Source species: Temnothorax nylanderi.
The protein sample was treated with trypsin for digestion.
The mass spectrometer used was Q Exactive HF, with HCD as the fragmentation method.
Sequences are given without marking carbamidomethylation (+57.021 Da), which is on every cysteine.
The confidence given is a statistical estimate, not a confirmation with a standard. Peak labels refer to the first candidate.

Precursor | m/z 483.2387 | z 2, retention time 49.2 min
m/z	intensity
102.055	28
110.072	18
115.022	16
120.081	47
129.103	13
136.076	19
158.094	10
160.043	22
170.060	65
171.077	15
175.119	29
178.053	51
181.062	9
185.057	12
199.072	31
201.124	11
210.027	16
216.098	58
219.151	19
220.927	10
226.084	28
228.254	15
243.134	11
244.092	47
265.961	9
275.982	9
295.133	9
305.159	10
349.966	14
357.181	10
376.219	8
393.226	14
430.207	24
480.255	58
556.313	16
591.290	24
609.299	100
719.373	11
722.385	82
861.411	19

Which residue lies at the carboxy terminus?
It is arginine (R).

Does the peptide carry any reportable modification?
None.

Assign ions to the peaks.
y1 +R: 175.119
y3 +AF: 393.226
y4 +S: 480.255
y5 +E: 609.299
y6 +I: 722.385
b2 +NE: 244.092
b3 +I: 357.181
y1-NH3: 158.094
y2-NH3: 305.159
y5-H2O: 591.290
b2-H2O: 226.084
a2: 216.098
internal EI: 243.134
imm(E): 102.055
imm(F): 120.081

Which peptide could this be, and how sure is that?
NEIESAFR (very strong, 99%)